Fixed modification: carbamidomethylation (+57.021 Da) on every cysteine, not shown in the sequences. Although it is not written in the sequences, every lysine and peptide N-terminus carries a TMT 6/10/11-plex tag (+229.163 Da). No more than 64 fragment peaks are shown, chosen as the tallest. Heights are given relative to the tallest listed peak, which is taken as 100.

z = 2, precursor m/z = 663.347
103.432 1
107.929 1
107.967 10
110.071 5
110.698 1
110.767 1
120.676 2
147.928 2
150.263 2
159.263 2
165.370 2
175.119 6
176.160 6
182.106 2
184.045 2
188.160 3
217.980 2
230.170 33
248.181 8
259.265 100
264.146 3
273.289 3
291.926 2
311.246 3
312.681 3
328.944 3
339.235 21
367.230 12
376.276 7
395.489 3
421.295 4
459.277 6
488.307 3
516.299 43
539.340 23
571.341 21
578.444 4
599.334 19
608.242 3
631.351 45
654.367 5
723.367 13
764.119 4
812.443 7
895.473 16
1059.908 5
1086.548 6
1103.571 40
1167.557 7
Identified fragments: 376.276 y1 | 539.340 y2 | 654.367 y3 | 812.443 y5 | 367.230 b1 | 895.473 y6-CH4SO | 723.367 b5-CH4SO | 339.235 a1 | 631.351 precursor-CH4SO(2+) | 110.071 imm. H | 230.170 cleaved tag
Candidates, best first:
1) HM(ox)GTDYK [very strong]
Theoretical neutral mass: 1324.6851 Da | Bond coverage: 5 of 6 | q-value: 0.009 | Protein: Chaperone protein DnaK (dnaK, P17820) | Location: 70-76 | Species: Bacillus subtilis | Neutral mass: 1324.679 Da | Residues the ladder does not order: G3-T4

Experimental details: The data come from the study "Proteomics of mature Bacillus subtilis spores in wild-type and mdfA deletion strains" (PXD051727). Sample from Bacillus subtilis PY79. Recorded for this sample: strain: PY79; material: mature spores; extract: high pH reversed-phase peptide fraction; fraction: 3. The protease here was trypsin. Instrument: Orbitrap Fusion.